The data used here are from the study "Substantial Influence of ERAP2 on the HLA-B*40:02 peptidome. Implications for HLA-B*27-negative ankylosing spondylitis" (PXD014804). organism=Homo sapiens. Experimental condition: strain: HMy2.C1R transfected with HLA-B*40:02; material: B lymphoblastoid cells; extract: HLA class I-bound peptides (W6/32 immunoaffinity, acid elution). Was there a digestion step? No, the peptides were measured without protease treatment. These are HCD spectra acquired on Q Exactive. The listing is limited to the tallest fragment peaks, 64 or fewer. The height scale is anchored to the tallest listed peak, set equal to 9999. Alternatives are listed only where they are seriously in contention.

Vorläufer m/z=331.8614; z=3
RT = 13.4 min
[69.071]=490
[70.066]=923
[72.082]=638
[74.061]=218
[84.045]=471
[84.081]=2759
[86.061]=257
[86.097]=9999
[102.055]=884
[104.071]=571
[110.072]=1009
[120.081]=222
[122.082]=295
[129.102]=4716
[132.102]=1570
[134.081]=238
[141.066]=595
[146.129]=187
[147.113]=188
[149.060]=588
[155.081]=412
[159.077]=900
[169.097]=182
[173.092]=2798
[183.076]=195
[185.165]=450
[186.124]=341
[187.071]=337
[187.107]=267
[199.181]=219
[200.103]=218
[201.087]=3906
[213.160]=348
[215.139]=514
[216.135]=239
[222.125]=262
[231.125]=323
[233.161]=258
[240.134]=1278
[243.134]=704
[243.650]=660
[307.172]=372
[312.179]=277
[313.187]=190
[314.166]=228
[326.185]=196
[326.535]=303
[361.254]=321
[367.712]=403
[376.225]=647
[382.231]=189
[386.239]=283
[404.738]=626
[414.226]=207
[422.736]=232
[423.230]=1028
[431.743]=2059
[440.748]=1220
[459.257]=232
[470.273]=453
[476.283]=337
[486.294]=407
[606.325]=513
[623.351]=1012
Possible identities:
- IEKHPELK | 95%
Calculated mass: 992.5655 Da; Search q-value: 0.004; Taxon: Homo sapiens; Order not fixed by the main ion series: P5-L7
Fragment matches: 70.066: Imm-P, 74.061: y1 2+, 84.045: Imm-E-H2O, 84.081: Imm-K-NH3, 86.097: Imm-L/I, 102.055: Imm-E, 110.072: Imm-H, 129.102: y1-H2O, 147.113: y1, 215.139: a2, 243.134: b2, 243.650: y4 2+, 312.179: y5 2+, 326.185: precursor-NH3 3+, 367.712: y6-NH3 2+, 376.225: y6 2+, 431.743: y7-H2O 2+, 440.748: y7 2+, 486.294: y4, 606.325: y5-NH3, 623.351: y5